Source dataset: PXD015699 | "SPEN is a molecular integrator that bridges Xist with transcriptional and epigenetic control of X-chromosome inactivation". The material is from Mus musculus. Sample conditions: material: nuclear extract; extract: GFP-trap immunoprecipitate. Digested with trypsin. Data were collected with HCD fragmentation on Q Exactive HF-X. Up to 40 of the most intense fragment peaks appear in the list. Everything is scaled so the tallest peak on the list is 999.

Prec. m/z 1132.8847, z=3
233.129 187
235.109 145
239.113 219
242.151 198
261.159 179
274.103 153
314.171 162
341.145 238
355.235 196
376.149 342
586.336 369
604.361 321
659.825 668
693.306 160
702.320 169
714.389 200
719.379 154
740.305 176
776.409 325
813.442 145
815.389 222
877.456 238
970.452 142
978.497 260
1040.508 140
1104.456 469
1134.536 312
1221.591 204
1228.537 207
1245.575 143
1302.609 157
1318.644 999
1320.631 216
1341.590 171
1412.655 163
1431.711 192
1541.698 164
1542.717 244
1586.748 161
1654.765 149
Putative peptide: GASAGREWTEQETLLLLEALEMYKDDWNK (0.90)
Mods: none
Formula: C150H230N38O50S
Calculated mass: 3395.6344 Da
Intensity explained: 16%
Backbone bonds with an ion: 8 of 28
Source protein: SWI/SNF complex subunit SMARCC1 (Smarcc1, P97496)
Species: Mus musculus
Measured neutral mass: 3395.632 Da
Fragment matches: 261.159: y2+ +NK; 1228.537: y9+; 1341.590: y10+ +L; 1412.655: y11+ +A; 1541.698: y12+ +E; 1654.765: y13+ +L; 815.389: b8+; 702.320: b13++; 693.306: b13-H2O++